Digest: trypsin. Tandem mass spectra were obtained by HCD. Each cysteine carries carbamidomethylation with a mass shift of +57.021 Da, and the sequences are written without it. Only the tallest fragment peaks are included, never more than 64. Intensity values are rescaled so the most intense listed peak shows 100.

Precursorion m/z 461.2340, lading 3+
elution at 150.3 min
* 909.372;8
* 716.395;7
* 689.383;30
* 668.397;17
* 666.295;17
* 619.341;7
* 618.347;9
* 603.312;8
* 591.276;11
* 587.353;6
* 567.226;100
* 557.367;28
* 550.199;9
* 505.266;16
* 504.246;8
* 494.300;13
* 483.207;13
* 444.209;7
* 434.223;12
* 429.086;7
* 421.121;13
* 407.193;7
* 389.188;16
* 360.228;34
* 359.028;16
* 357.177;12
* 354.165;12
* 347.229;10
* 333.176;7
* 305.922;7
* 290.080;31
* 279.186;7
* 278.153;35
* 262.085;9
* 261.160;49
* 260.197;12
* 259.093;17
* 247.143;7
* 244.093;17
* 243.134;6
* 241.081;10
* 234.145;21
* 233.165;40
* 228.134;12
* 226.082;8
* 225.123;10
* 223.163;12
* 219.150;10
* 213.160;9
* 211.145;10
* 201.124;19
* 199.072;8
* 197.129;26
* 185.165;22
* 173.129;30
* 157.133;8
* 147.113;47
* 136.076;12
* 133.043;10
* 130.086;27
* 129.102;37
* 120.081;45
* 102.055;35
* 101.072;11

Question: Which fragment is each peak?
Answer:
147.113,y1 +K
278.153,y2 +M
407.193,y3 +E
567.226,y4 +C
666.295,y5 +V
909.372,y7 +NE
261.160,b2 +LF
360.228,b3 +V
587.353,b5 +IN
716.395,b6 +E
129.102,y1-H2O
130.086,y1-NH3
389.188,y3-H2O
550.199,y4-NH3
233.165,a2
357.177,internal INE
421.121,internal CEM
102.055,imm E
120.081,imm F
133.043,imm C(cam)

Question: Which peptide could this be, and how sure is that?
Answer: LFVINEVCEMK
Probability: 99%
Lower-ranked matches: -

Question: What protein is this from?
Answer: Ribosome biogenesis protein BRX1 homolog (BRIX1, Q8TDN6), residues 100 to 110.

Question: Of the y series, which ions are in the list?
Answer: y1, y2, y3, y4, y5 and y7.